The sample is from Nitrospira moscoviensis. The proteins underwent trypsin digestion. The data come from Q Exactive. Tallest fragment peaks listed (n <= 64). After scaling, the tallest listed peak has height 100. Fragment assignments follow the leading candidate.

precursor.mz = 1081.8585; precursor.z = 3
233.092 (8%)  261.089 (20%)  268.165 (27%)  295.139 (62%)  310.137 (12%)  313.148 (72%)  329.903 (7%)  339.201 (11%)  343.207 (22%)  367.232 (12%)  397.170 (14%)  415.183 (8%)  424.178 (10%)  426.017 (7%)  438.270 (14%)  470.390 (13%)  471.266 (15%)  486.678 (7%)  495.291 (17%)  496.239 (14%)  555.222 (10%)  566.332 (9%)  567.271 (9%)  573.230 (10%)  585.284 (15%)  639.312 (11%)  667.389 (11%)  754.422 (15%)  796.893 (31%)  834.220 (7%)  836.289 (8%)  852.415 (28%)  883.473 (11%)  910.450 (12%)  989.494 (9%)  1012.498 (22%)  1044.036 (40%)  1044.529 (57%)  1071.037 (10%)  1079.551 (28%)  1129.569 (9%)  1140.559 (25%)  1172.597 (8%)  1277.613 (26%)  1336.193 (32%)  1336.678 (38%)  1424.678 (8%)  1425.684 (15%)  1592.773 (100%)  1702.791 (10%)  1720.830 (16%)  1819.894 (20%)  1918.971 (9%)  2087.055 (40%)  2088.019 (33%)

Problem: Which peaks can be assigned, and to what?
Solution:
  233.09 a2
  261.09 b2
  268.17 VAP internal
  295.14 PSQ-H2O internal
  313.15 PSQ internal
  339.20 VAPA internal
  343.21 y3
  367.23 PAVV internal
  415.18 PTES internal
  471.27 y5
  495.29 PAVVQ internal
  555.22 b5-H2O
  573.23 b5
  585.28 PTESVA internal
  639.31 y12^2
  667.39 y7
  754.42 y8
  796.89 y15^2
  852.42 y16-NH3^2
  883.47 y9
  910.45 y17^2
  1012.50 y10
  1044.04 y20^2
  1044.53 y20^2 13C
  1071.04 y21-NH3^2
  1079.55 y21^2
  1140.56 y11
  1172.60 y23^2
  1277.61 y12
  1336.19 y26^2
  1424.68 b14
  1592.77 y15
  1720.83 y16
  1819.89 b18
  1918.97 y18
  2087.06 y20

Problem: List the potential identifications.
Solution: MEPSQPTESVAPAVVQPAFHQEESPVGAPAR (confidence 99%)

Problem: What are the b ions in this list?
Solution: b2, b5, b14 and b18.

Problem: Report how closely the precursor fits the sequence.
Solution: The error is -4.0 ppm relative to the theoretical m/z of 1081.8628.